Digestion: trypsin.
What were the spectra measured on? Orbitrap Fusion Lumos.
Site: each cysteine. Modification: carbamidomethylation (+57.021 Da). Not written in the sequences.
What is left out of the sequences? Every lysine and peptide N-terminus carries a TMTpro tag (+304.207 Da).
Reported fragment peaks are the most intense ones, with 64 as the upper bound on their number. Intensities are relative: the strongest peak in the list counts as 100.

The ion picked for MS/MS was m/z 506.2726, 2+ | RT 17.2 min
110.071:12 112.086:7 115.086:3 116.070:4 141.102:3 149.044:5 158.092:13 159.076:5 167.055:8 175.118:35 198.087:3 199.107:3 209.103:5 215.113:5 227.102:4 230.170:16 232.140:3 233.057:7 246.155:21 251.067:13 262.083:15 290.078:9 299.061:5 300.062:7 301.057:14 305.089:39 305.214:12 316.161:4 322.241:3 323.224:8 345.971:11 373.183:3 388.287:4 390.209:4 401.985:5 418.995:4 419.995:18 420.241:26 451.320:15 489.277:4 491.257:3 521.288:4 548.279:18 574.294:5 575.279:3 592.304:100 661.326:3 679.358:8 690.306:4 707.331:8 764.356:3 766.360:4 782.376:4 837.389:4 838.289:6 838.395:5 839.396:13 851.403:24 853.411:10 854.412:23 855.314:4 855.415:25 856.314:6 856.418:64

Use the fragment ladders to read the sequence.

The precursor ion (m/z 506.2726, charge 2+) has a neutral mass of 1010.531 Da.

y ions in order from the C-terminus, measured from water plus a proton (19.018):
y1 175.118: +156.100 = R
y2 232.140: +57.022 = G
y4 390.209: +158.069 = a gap that could be A + S, or G + T
y5 491.257: +101.048 = T
y6 592.304: +101.047 = T
Step from the last y ion to MH+: 419.23 = possibly D, after taking off the terminal +304.21

b-ion ladder, read starting at the N-terminus, from a single proton (1.007):
b1 420.241: +419.234 = possibly D, after taking off the terminal +304.21
b2 521.288: +101.047 = T
b4 679.358: +158.070 = a gap that could be A + S, or G + T
MH+ - H2O - last b ion: 314.17 = residues left unassigned

Across the two ladders, b 679.358 to the complement of y 390.209: 57.02 = G
Across the two ladders, b 679.358 to the complement of y 232.140: 101.05 = T

So far the sequence reads [419.234]TTGTGR, with masses in place of the unread parts.

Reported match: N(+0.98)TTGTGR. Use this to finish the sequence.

(+304.21)-N(+0.98) weighs 419.234, for the gap of 419.234.
The peptide's calculated mass is 1010.532 Da.

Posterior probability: 0.99
Identified fragments:
* 175.118 = y1 +R
* 232.140 = y2 +G
* 390.209 = y4 +GT
* 491.257 = y5 +T
* 592.304 = y6 +T
* 420.241 = b1 +N(+0.98)
* 521.288 = b2 +T
* 679.358 = b4 +TG
* 158.092 = y1-NH3
* 215.113 = y2-NH3
* 316.161 = y3-NH3
* 373.183 = y4-NH3
* 574.294 = y6-H2O
* 575.279 = y6-NH3
* 112.086 = immonium R-NH3
* 305.214 = cleaved tag